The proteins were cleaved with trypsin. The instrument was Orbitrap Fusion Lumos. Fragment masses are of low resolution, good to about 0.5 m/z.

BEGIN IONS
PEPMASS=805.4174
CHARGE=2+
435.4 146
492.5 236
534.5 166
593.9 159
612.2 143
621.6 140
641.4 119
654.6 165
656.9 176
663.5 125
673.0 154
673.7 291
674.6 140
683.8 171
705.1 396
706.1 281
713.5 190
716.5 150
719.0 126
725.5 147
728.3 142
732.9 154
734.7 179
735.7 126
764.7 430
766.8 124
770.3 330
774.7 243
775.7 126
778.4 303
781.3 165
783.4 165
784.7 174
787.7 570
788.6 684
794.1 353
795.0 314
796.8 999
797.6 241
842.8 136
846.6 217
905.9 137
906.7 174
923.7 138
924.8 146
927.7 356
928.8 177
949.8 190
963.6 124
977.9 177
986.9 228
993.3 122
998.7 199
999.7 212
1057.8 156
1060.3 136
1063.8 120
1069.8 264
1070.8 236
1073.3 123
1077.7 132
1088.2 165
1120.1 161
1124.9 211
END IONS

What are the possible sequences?
* ALQVEAAYDTLLM[+15.9949]R (0.98)

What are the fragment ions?
435.4 is y3 | 764.7 is y6 | 927.7 is y7 | 998.7 is y8 | 1069.8 is y9 | 770.3 is y13^2 | 846.6 is b8 | 796.8 is precursor-18^2 | 928.8 is y7+i

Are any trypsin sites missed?
No, none.

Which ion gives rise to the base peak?
Ion precursor-18^2 is the peak at m/z 796.8: the whole peptide after loss of water.

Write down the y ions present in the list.
y3, y6, y7, y8, y9 and y13.